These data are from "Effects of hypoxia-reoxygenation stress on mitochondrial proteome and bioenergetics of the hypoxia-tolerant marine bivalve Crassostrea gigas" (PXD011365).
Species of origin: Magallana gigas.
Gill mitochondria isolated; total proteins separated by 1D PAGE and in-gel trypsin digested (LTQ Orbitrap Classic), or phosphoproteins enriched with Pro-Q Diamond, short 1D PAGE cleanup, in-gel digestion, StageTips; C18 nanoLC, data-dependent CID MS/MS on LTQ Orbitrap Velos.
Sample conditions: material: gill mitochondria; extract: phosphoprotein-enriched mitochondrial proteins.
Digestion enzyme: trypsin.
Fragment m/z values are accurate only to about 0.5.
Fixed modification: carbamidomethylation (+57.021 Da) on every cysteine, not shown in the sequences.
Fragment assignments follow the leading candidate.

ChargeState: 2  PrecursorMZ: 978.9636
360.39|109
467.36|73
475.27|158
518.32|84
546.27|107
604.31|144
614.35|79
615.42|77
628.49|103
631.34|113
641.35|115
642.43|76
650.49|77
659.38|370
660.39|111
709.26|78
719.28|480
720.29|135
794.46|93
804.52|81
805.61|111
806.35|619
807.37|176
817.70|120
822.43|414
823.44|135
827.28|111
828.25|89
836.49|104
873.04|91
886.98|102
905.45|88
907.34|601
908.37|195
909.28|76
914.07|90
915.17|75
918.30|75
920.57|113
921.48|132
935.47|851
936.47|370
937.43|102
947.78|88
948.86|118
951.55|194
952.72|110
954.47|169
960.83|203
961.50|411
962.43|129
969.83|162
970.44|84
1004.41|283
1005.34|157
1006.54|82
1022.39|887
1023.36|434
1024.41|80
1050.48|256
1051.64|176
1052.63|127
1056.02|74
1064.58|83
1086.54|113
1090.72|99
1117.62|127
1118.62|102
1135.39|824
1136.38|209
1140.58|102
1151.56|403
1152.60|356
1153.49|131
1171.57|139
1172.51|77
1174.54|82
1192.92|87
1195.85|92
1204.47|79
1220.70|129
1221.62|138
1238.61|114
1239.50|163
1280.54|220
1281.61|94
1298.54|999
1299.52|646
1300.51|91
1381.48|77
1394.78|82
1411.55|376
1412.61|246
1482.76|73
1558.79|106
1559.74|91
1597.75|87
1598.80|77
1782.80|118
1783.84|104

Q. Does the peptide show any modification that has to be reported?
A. No reportable modification.

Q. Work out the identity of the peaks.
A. 475.27 y4, 604.31 y5, 719.28 y6, 806.35 y7, 907.34 y8, 1022.39 y9, 1135.39 y10, 1298.54 y11, 1411.55 y12, 1558.79 y13, 836.49 y14 2+, 546.27 b5, 659.38 b6, 822.43 b7, 935.47 b8, 1050.48 b9, 1151.56 b10, 1238.61 b11, 1482.76 b13, 1597.75 b14, 1782.80 b16, 1004.41 y9-H2O, 1280.54 y11-H2O, 641.35 b6-H2O, 518.32 a5, 631.34 a6, 794.46 a7, 969.83 parent-H2O 2+, 660.39 b6 M+1, 720.29 y6 M+1, 807.37 y7 M+1, 823.44 b7 M+1, 908.37 y8 M+1, 936.47 b8 M+1, 1023.36 y9 M+1, 1051.64 b9 M+1, 1136.38 y10 M+1, 1152.60 b10 M+1, 1281.61 y11-H2O M+1, 1299.52 y11 M+1, 1412.61 y12 M+1, 1559.74 y13 M+1, 1598.80 b14 M+1, 1783.84 b16 M+1

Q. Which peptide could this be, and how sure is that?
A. GEVLFIYLDTSDEDNAR [99%]

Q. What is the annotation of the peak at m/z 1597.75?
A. Assignment for m/z 1597.75: b14, i.e. the first 14 residues (GEVLFIYLDTSDED), charge 1+.